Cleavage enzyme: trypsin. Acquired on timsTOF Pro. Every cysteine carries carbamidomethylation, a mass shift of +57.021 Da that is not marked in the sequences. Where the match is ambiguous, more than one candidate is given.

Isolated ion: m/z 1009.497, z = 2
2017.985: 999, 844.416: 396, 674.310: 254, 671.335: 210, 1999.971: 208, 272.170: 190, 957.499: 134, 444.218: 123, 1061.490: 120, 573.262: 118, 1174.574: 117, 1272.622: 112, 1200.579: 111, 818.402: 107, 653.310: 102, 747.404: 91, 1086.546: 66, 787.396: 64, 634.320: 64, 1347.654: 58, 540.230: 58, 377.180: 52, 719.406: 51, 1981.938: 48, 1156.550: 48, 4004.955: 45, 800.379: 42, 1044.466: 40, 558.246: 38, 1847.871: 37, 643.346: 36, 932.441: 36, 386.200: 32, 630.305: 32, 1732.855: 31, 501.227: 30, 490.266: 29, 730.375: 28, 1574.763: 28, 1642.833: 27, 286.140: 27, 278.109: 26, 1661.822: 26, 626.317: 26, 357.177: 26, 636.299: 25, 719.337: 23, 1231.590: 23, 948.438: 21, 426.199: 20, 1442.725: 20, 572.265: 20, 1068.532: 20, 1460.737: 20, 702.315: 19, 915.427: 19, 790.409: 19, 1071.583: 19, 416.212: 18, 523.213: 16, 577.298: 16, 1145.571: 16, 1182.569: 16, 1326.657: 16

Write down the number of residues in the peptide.
19 residues long.

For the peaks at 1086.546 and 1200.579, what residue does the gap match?
The gap equals 114.033 and corresponds to asparagine (N), which has a residue mass of 114.043.

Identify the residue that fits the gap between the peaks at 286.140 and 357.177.
Between the peaks lies a gap of 71.037, matching alanine (A), for which the residue mass is 71.037.

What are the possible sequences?
AVDASNLFNEIGLTEGDPR, 99%

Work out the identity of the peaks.
y2	272.170
y4	444.218
y5	573.262
y6	674.310
y7	787.396
y8	844.416
y9	957.499
y10	1086.546
y11	1200.579
y12	1347.654
y13	1460.737
y15	1661.822
y16	1732.855
y17	1847.871
b3	286.140
b4	357.177
b6	558.246
b7	671.335
b8	818.402
b9	932.441
b10	1061.490
b11	1174.574
b12	1231.590
b15	1574.763
y10-H2O	1068.532
y11-H2O	1182.569
y13-H2O	1442.725
b5-H2O	426.199
b9-NH3	915.427
b10-NH3	1044.466
b11-H2O	1156.550
b13-H2O	1326.657
a8	790.409
parent	2017.985
internal ASNL	386.200

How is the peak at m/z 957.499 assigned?
m/z 957.499 is y9: the last 9 residues (IGLTEGDPR), charge 1+.

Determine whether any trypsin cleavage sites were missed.
Missed sites: 0.